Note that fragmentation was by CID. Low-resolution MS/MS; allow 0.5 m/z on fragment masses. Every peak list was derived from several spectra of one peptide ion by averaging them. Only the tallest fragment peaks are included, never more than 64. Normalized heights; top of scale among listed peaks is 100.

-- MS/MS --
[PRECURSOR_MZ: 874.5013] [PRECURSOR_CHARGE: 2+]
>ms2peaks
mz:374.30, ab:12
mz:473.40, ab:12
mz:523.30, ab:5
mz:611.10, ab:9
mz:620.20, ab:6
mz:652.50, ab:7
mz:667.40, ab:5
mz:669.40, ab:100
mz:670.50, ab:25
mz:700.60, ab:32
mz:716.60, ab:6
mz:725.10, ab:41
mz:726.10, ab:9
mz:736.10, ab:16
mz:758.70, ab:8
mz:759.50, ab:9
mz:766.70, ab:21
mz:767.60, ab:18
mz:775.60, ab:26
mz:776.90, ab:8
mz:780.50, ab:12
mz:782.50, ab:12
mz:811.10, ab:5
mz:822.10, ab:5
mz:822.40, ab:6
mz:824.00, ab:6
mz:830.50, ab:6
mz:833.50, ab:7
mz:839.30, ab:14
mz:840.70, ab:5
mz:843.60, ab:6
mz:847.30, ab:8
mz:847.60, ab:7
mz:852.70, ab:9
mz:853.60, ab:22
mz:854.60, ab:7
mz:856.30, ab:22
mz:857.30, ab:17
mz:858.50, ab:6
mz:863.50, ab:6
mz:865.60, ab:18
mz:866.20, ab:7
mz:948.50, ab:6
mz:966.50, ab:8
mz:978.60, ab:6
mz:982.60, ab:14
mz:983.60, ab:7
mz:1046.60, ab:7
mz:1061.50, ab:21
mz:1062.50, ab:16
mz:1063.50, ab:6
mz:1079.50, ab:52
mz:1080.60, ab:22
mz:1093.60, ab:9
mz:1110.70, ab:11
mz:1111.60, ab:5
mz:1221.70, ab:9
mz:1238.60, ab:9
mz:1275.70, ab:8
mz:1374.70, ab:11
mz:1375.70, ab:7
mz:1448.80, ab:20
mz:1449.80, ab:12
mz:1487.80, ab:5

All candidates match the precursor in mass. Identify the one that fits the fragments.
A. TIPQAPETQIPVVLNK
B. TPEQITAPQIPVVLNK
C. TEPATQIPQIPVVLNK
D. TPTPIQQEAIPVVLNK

D fits best. b and y ion matches: 11 for A, 12 for B, 11 for C and 19 for D.

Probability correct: 99%
Matched peaks: 374.30 y3, 473.40 y4, 669.40 y6, 782.50 y7, 853.60 y8, 982.60 y9, 1110.70 y10, 1238.60 y11, 1448.80 y13, 725.10 y13^2, 775.60 y14^2, 824.00 y15^2, 966.50 b9, 1079.50 b10, 1275.70 b12, 1374.70 b13, 1487.80 b14, 652.50 y6-NH3, 1093.60 y10-NH3, 1221.70 y11-NH3, 611.10 y11-H2O^2, 667.40 y12-H2O^2, 766.70 y14-H2O^2, 948.50 b9-H2O, 1061.50 b10-H2O, 865.60 parent-H2O^2, 670.50 y6 13C, 854.60 y8 13C, 983.60 y9 13C, 1062.50 b10-H2O 13C, 1080.60 b10 13C, 1111.60 y10 13C, 1375.70 b13 13C, 1449.80 y13 13C